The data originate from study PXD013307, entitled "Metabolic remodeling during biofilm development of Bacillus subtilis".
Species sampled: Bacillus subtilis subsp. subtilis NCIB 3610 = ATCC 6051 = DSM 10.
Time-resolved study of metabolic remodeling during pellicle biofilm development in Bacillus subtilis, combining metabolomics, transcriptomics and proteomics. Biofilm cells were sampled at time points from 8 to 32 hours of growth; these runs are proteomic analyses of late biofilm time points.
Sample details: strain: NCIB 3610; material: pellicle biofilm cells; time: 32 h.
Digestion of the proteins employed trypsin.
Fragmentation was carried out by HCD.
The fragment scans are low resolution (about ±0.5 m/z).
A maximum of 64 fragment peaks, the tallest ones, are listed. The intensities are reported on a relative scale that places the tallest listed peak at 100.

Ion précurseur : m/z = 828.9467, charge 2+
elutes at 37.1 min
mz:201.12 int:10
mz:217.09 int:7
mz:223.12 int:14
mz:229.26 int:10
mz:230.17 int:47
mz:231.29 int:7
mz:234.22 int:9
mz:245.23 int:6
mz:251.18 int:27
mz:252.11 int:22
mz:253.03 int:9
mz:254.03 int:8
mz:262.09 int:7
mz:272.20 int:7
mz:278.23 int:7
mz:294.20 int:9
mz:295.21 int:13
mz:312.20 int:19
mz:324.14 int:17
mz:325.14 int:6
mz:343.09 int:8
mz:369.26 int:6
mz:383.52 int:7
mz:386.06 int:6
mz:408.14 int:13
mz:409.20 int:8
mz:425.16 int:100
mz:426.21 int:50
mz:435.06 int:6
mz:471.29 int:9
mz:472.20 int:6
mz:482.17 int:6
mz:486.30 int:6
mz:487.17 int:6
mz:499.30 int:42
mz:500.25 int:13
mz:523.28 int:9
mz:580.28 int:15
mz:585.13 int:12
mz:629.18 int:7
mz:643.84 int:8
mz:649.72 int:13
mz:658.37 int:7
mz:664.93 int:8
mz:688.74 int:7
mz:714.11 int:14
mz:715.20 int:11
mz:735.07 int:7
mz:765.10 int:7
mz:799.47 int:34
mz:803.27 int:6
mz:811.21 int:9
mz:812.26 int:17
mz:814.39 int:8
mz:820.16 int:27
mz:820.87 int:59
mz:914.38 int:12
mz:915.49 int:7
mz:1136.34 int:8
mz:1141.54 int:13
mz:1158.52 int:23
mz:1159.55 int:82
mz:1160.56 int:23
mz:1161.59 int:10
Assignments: 312.20 -> y2; 425.16 -> y3; 914.38 -> y8; 1158.52 -> y10; 230.17 -> b3; 343.09 -> b4; 499.30 -> b5; 294.20 -> y2-H2O; 295.21 -> y2-NH3; 408.14 -> y3-NH3; 523.28 -> y4-NH3; 1141.54 -> y10-NH3; 482.17 -> b5-NH3; 471.29 -> a5; 820.16 -> precursor-H2O 2+; 820.87 -> precursor-NH3 2+; 500.25 -> b5 iso1; 915.49 -> y8 iso1
Sequence: SAALRPFSSLSDLHR 90%
Mods: none
Elemental formula: C72H117N23O22
Calculated mass: 1655.8744 Da
Intensity explained: 42%
Bond coverage: 6 of 14
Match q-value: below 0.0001
Protein match: Uric acid degradation bifunctional protein PucL (pucL, O32141)
Measured neutral mass: 1655.879 Da
Order not fixed by the main ion series: S1-A3, P6-F7, S8-D12, H14-R15